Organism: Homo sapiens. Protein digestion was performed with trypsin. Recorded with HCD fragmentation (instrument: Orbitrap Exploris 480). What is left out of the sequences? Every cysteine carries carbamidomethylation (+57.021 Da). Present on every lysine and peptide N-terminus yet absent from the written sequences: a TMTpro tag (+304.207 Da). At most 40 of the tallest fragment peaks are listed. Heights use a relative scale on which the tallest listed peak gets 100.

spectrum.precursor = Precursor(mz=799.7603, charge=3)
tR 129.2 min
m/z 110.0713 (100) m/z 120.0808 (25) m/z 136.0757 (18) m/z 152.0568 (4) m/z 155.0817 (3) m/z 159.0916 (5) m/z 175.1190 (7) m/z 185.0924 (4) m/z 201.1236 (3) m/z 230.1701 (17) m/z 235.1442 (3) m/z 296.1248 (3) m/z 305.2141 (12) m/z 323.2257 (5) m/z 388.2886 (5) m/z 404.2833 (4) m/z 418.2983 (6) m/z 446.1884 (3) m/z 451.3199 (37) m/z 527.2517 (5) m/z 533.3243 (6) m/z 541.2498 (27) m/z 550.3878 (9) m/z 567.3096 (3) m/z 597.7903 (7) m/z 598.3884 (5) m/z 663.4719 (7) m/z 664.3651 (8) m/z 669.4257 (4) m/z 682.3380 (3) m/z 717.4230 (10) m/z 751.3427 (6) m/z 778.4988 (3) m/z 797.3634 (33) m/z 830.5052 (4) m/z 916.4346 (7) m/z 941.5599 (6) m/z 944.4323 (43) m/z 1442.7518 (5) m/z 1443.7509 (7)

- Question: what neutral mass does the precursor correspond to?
  A neutral mass of 2396.259 Da follows from (m/z − 1.00728) × 3.

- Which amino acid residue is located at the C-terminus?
  K, lysine.

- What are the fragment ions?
  - y1 +K, 451.3199
- y2 +V, 550.3878
- y3 +L, 663.4719
- y4 +D, 778.4988
- y5 +Y, 941.5599
- b2 +FD, 567.3096
- b3 +D, 682.3380
- b4 +D, 797.3634
- b5 +F, 944.4323
- b6 2+ +H, 541.2498
- b7 2+ +I, 597.7903
- a5, 916.4346
- imm H, 110.0713
- imm F, 120.0808
- imm Y, 136.0757
- intact tag, 305.2141

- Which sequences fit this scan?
  FDDDFHIYVYDLVK, 0.99

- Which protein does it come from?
  Spindlin-2A (SPIN2A, Q99865), residues 243 to 256; number of other genes with the same peptide: 3.

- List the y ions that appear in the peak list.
  y1, y2, y3, y4 and y5.

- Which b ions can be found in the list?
  b2, b3, b4, b5, b6 and b7.